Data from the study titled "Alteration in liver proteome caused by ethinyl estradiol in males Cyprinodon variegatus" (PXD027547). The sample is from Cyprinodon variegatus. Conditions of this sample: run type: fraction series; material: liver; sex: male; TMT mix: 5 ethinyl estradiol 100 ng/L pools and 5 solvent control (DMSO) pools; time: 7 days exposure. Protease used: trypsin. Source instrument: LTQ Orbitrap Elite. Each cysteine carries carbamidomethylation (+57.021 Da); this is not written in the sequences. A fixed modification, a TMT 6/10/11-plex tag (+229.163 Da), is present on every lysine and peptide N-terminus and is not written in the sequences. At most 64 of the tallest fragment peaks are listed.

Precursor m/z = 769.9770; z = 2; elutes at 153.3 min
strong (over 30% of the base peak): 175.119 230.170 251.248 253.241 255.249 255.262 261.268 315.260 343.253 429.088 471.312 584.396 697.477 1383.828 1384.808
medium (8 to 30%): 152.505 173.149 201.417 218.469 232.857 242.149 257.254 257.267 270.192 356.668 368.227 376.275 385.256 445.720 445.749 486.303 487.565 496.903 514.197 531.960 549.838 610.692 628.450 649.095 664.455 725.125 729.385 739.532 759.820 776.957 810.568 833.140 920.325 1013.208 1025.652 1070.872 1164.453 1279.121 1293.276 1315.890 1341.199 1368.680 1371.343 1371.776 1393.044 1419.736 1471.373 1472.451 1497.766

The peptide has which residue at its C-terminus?
Arginine [R].

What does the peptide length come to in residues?
11 residues in total.

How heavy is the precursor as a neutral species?
M = (m/z − 1.00728) × 2 = 1537.939 Da.

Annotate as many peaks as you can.
175.119  y1
385.256  y3
486.303  y4
729.385  y6
343.253  b1
471.312  b2
584.396  b3
697.477  b4
810.568  b5
270.192  y2-H2O
368.227  y3-NH3
315.260  a1
230.170  tag ion

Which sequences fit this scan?
LQLLINETPLR 0.99